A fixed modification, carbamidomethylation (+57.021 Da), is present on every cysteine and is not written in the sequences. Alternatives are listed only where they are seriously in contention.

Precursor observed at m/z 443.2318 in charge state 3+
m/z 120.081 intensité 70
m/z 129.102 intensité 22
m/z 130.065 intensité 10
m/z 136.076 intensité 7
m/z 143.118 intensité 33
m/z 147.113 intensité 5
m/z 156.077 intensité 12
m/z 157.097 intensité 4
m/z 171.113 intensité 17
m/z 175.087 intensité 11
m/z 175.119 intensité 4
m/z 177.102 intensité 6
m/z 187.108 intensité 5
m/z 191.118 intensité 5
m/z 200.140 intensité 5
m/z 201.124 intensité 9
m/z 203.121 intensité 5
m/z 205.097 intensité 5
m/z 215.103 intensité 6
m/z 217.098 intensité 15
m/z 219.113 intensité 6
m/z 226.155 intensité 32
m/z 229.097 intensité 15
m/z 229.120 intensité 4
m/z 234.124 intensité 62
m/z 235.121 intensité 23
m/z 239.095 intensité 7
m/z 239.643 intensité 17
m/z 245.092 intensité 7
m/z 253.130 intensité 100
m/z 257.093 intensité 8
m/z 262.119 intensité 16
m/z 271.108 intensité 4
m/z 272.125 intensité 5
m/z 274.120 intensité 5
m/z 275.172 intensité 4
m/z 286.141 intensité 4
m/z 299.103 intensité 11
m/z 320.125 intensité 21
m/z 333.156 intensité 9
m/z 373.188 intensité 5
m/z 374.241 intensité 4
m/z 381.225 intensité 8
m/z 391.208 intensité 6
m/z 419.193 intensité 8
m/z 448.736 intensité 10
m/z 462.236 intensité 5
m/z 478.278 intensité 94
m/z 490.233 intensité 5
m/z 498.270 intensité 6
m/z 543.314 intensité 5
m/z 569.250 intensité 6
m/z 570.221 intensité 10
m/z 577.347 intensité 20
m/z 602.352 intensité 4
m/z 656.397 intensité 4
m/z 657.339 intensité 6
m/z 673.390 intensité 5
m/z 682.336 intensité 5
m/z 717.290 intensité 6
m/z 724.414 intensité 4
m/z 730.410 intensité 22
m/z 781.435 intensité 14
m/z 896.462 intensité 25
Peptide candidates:
1. NFAVDGFVPKPH - 99%
Modifications: none | Chemical formula: C63H90N16O16 | Monoisotopic mass: 1326.6721 Da | Mass error: +1.1 ppm | Bonds covered: 10 of 11 | Measured neutral mass: 1326.674 Da
Peak labels: 156.08 y1; 253.13 y2; 381.23 y3; 191.12 y3++; 478.28 y4; 239.64 y4++; 577.35 y5; 724.41 y6; 781.44 y7; 896.46 y8; 448.74 y8++; 498.27 y9++; 262.12 b2; 333.16 b3; 235.12 y2-H2O; 245.09 b2-NH3; 234.12 a2; 143.12 int(AV-CO); 171.11 int(AV); 177.10 int(GF-CO); 187.11 int(VD-CO); 205.10 int(GF); 215.10 int(VD); 219.11 int(FA); 226.16 int(PK); 272.13 int(VDG); 286.14 int(AVD); 320.13 int(DGF); 419.19 int(VDGF); 120.08 imm. F

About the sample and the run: Species sampled: Arabidopsis thaliana. Total protein from 11-day-old whole seedlings, chloroform-methanol precipitation, urea lysis, DTT/iodoacetamide, overnight tryptic digestion, C18 desalting; label-free LC-MS/MS on an Orbitrap Fusion Lumos. The protease here was trypsin. The measurements used Orbitrap Fusion Lumos as the mass spectrometer and HCD for fragmentation.